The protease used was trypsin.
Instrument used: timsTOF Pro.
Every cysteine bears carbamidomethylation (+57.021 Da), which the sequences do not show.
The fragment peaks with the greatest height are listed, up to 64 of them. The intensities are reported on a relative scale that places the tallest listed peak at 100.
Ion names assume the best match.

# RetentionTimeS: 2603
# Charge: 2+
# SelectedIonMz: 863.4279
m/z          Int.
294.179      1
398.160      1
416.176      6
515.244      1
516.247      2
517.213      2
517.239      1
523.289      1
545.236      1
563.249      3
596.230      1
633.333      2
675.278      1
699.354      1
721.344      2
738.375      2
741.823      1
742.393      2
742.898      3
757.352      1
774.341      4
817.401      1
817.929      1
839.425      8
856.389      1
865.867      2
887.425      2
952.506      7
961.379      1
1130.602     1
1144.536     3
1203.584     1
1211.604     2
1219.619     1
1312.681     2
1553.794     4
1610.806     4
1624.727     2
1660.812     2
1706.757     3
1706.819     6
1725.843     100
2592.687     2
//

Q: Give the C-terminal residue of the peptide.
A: Residue: lysine (K).

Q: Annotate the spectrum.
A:
294.179	y2 +FK
523.289	y4 +TQ
738.375	y6 +QS
839.425	y7 +T
952.506	y8 +L
1211.604	y10 +CV
1553.794	y13 +KDV
1610.806	y14 +G
416.176	b4
515.244	b5 +V
675.278	b6 +C
774.341	b7 +V
887.425	b8 +L
721.344	y6-NH3
1725.843	precursor

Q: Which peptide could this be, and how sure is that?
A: DGKDVCVLTQSTQFK (firm, 99%)

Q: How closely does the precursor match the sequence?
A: Theoretical m/z = 863.4274, thus error = +0.5 ppm.